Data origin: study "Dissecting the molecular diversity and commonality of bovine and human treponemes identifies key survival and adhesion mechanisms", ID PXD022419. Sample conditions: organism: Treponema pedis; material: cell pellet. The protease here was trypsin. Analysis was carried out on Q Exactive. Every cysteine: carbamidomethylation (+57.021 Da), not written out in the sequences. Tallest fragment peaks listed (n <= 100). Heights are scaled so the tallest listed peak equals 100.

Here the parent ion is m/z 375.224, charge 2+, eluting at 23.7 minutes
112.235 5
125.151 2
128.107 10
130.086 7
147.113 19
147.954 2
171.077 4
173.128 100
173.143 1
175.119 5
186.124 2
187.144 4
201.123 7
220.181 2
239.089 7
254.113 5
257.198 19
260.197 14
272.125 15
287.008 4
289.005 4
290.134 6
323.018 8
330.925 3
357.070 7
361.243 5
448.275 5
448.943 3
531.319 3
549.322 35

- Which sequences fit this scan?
  SITSTLK
Confidence in the match: very high
Other possibilities: n/a

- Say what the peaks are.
  130.086 [y1-NH3], 147.113 [y1], 173.128 [a2], 201.123 [b2], 260.197 [y2], 272.125 [internal TST-H2O], 290.134 [internal TST], 361.243 [y3], 448.275 [y4], 549.322 [y5]

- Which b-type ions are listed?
  b2.

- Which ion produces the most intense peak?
  You are looking at a2 at m/z 173.128, which corresponds to the first 2 residues (SI), charge 1+, minus CO.